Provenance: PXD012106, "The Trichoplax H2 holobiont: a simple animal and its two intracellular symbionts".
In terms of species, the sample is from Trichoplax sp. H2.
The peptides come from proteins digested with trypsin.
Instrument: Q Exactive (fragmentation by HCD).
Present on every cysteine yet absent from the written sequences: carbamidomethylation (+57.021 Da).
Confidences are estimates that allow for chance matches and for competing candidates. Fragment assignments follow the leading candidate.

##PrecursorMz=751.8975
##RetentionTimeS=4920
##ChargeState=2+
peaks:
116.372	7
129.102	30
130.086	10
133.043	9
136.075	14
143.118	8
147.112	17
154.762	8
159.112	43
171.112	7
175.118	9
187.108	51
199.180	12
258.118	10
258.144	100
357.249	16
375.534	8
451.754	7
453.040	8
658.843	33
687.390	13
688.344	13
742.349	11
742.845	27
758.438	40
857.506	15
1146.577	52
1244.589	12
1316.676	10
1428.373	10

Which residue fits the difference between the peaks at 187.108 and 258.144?
That is a gap of 71.036, so it matches alanine (A) (residue mass 71.037).

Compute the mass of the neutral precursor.
1501.780 Da. Working: subtract the proton mass 1.00728 from the m/z, then multiply by 2.

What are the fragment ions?
y1 = 147.112; y3 = 357.249; y7 = 758.438; y8 = 857.506; y10 = 1146.577; y12 = 1316.676; y12(2+) = 658.843; b2 = 187.108; b3 = 258.144; y1-H2O = 129.102; y1-NH3 = 130.086; a2 = 159.112; int. VA-CO = 143.118; int. VA = 171.112; imm C(cam) = 133.043

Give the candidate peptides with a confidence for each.
SVAVCEVGSEKPIK (prob. 0.99)

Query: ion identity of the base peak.
m/z: 258.144 | Ion: b3 | Description: the first 3 residues (SVA), charge 1+

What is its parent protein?
LisH domain-containing protein (TRIADDRAFT_18846, B3RM39, Trichoplax adhaerens), residues 325 to 338.

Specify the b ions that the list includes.
b2 and b3.

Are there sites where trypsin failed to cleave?
Count: 0.